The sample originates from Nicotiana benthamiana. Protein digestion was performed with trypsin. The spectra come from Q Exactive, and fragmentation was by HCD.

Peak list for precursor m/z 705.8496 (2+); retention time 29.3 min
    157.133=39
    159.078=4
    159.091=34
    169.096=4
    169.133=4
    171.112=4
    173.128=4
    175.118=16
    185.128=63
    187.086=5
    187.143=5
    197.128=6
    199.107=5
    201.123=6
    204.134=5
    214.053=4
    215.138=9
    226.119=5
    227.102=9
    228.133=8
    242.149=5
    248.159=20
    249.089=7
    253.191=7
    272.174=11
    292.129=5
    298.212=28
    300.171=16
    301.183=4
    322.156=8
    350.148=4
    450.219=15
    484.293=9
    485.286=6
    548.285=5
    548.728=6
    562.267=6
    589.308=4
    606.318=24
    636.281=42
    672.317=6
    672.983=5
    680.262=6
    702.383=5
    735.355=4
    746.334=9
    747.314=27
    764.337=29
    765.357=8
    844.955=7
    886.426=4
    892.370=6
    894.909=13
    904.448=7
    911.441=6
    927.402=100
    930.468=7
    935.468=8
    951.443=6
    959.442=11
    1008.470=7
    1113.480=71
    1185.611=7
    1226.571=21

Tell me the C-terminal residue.
Lysine, K.

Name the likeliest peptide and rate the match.
ALLWYQGESDTK
Posterior probability: 99%

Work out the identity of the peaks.
157.133  a2
159.091  immonium W
185.128  b2
248.159  y2
272.174  internal LW-28
292.129  internal YQ
298.212  b3
300.171  internal LW
322.156  internal WY-28
350.148  internal WY
450.219  y4
484.293  b4
548.728  y9-17^2+
636.281  y6
746.334  y7-18
747.314  y7-17
764.337  y7
927.402  y8
1113.480  y9
1226.571  y10

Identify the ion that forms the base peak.
The signal at m/z 927.402 is annotated y8: the last 8 residues (YQGESDTK), charge 1+.

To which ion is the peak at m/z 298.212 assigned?
Assignment for m/z 298.212: b3, i.e. the first 3 residues (ALL), charge 1+.

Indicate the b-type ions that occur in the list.
b2, b3 and b4.

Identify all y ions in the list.
y2, y4, y6, y7, y8, y9 and y10.